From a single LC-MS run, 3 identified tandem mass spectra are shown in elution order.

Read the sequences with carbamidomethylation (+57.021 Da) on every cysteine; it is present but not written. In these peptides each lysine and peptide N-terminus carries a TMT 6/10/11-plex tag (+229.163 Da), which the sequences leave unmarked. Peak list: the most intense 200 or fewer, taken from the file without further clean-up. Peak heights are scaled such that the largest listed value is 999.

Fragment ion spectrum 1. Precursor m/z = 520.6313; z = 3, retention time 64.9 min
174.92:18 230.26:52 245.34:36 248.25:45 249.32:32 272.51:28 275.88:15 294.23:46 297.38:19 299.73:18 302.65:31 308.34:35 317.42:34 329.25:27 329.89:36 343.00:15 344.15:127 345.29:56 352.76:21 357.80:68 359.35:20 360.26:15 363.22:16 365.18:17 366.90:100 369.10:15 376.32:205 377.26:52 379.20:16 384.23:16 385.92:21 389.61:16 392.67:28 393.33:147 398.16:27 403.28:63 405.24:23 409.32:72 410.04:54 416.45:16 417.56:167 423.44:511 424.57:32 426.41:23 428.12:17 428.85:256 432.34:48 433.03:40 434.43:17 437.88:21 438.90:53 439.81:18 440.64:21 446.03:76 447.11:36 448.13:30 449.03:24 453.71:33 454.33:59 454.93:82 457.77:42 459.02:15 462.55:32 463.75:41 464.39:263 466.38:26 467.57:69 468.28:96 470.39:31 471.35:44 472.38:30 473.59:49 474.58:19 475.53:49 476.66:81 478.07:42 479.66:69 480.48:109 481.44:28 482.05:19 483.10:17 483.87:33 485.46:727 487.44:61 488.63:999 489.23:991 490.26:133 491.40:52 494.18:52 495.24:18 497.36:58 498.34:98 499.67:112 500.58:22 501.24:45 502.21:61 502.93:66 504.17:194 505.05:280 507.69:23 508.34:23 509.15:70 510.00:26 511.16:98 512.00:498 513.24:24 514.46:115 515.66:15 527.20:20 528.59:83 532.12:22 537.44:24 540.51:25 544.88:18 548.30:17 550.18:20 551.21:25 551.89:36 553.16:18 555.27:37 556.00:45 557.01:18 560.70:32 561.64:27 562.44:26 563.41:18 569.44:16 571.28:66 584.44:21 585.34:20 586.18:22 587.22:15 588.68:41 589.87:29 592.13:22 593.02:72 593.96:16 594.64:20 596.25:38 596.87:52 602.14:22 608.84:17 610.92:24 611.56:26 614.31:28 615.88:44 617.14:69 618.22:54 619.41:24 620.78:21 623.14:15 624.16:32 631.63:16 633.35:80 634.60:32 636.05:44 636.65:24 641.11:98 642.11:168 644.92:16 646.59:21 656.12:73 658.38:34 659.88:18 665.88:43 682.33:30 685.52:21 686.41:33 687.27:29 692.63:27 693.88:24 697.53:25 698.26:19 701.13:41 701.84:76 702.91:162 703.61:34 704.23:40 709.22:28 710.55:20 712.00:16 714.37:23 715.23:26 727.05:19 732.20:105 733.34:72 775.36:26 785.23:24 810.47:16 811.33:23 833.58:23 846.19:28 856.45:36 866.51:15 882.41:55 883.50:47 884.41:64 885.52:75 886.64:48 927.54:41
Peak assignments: 423.44 y6²⁺, 464.39 b7²⁺, 428.85 b6²⁺, 376.32 y1, 504.17 y2, 393.33 b5²⁺, 528.59 b8²⁺, 633.35 y3, 377.26 y1 13C, 927.54 b7, 856.45 b6, 714.37 b4
Candidate: DLQQAAAEQK, probable
Monoisotopic mass: 1558.8721 Da; Precursor mass error: +0.0 ppm; Bond coverage: 6 of 9

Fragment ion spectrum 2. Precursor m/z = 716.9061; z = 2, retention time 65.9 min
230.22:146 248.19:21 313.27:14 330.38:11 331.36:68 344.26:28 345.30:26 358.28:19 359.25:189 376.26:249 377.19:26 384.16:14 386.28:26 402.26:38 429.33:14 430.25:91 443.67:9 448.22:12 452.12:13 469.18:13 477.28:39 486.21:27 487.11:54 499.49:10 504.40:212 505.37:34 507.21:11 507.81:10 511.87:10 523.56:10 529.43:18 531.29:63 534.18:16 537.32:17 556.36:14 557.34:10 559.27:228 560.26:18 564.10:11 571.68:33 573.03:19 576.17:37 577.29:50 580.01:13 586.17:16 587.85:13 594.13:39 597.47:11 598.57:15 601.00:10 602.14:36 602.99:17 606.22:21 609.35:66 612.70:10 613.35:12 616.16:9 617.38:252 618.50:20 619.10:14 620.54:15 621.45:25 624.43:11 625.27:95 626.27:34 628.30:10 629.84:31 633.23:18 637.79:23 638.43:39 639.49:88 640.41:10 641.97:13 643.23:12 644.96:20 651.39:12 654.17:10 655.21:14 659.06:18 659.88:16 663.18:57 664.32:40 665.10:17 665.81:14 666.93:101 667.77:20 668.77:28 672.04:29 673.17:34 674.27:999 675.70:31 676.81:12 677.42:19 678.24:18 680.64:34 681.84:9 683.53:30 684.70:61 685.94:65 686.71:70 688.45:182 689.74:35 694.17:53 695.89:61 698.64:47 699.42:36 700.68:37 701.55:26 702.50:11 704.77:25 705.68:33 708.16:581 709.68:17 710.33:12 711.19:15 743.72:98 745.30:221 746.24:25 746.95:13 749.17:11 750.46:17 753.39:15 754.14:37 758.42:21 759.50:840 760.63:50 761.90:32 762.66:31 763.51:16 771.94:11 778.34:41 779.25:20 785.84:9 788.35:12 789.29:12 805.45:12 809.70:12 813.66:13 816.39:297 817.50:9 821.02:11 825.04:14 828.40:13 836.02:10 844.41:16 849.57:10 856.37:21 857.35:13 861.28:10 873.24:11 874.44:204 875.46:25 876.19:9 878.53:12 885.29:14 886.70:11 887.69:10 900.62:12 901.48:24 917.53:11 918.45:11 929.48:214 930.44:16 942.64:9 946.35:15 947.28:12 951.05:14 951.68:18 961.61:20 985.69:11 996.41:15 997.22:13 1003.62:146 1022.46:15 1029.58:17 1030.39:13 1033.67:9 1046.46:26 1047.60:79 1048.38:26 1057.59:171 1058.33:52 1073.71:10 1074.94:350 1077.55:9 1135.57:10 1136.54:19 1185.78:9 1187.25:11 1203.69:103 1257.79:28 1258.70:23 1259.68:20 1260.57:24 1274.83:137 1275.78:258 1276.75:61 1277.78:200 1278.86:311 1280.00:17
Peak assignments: 674.27 b4, 759.50 y5, 708.16 precursor-H2O²⁺, 816.39 b6, 617.38 y3, 376.26 y1, 559.27 b3, 745.30 b5, 929.48 b7, 504.40 y2, 874.44 y6, 359.25 b1, 688.45 y4, 1057.59 b8 or y8-NH3, 1003.62 y7, 430.25 b2, 531.29 a3, 760.63 y5 13C, 402.26 a2, 505.37 y2 13C, 377.19 y1 13C, 875.46 y6 13C, 746.24 b5 13C, 901.48 a7, 618.50 y3 13C, 560.26 b3 13C, 930.44 b7 13C, 817.50 b6 13C
Candidate: EAEDAALQK, secure
Monoisotopic mass: 1431.7975 Da; Precursor mass error: +0.1 ppm; Bond coverage: 8 of 8

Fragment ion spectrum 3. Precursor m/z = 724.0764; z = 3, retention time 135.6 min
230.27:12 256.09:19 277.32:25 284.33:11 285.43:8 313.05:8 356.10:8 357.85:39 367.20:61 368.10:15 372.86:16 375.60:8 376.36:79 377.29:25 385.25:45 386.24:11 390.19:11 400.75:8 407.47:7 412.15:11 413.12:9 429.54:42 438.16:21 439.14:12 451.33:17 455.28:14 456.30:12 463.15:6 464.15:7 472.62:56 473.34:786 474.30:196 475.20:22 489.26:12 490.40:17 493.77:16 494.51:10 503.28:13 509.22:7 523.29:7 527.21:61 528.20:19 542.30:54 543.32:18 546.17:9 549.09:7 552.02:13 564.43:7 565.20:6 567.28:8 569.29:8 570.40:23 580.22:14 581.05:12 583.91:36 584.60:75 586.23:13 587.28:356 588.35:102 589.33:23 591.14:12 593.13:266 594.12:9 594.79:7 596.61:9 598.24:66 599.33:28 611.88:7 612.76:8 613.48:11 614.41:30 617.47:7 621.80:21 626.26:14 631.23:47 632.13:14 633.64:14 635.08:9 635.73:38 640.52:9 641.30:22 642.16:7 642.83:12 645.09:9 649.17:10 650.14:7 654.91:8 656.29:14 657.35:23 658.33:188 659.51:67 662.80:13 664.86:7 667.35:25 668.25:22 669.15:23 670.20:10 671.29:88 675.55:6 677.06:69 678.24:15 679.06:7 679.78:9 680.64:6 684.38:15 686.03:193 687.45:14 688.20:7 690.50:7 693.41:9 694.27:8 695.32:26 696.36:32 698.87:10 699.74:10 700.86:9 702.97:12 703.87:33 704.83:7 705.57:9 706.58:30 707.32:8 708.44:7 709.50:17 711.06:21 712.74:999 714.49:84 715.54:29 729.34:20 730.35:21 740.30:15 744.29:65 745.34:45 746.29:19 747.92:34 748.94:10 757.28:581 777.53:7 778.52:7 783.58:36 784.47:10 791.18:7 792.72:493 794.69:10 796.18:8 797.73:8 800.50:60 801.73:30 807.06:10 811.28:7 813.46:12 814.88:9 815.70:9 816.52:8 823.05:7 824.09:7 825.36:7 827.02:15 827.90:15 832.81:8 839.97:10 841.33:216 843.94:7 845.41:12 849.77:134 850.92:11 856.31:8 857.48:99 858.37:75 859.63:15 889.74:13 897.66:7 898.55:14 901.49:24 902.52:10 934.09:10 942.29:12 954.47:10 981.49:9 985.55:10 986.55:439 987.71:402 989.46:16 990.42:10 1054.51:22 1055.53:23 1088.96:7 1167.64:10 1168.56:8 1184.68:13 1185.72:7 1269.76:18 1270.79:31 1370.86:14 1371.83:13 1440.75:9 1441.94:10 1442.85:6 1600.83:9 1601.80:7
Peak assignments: 712.74 b10-H2O²⁺, 473.34 y2, 757.28 b11²⁺, 792.72 b12²⁺, 986.55 b6, 587.28 y3, 593.13 y9²⁺, 474.30 y2 13C, 686.03 b9²⁺, 658.33 y4, 849.77 b13²⁺, 588.35 y3 13C, 857.48 b5, 376.36 y1, 659.51 y4 13C, 744.29 b4, 800.50 y6, 542.30 b7²⁺, 631.23 b3, 747.92 b11-H2O²⁺, 377.29 y1 13C, 901.49 y7, 657.35 y10²⁺, 570.40 y3-NH3, 641.30 y4-NH3, 729.34 y5, 632.13 b3 13C, 902.52 y7 13C, 642.16 y4-NH3 13C
Candidate: CLQLLEPWTAAANPK, secure
Monoisotopic mass: 2169.2022 Da; Precursor mass error: +2.4 ppm; Bond coverage: 12 of 14

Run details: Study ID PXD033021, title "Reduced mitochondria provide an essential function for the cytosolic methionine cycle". Sample species: Paratrimastix pyriformis. Sample details: material: cells; tmt channels: differential centrifugation subcellular fractions (LOPIT). The protease used was trypsin. Note that the data were acquired on Orbitrap Fusion with CID fragmentation. Expect fragment mass errors of up to 0.5 m/z.